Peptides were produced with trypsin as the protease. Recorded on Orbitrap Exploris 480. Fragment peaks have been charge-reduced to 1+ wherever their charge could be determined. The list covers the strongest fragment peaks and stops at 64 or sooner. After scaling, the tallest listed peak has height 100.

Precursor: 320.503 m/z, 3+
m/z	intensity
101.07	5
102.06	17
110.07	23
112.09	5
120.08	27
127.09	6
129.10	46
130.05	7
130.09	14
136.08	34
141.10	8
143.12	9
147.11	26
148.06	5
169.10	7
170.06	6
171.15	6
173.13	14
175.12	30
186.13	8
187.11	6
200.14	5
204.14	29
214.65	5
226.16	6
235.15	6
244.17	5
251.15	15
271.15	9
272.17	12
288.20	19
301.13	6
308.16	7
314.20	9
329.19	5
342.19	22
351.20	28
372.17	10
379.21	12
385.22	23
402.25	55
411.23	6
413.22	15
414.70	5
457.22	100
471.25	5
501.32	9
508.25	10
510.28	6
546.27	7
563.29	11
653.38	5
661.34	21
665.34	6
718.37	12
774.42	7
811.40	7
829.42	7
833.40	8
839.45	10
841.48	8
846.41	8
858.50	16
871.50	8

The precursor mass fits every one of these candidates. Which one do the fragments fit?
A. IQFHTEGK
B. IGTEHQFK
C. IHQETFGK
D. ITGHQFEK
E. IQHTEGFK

Pick C, IHQETFGK.

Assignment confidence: 0.99
Fragment matches:
imm(Q)	101.07
imm(E)	102.06
imm(H)	110.07
imm(F)	120.08
y1-H2O	129.10
y1-NH3	130.09
y1	147.11
y2-H2O	186.13
y2-NH3	187.11
y2	204.14
b2	251.15
y3	351.20
b3	379.21
y7-H2O^2+	414.70
b4	508.25
y7	846.41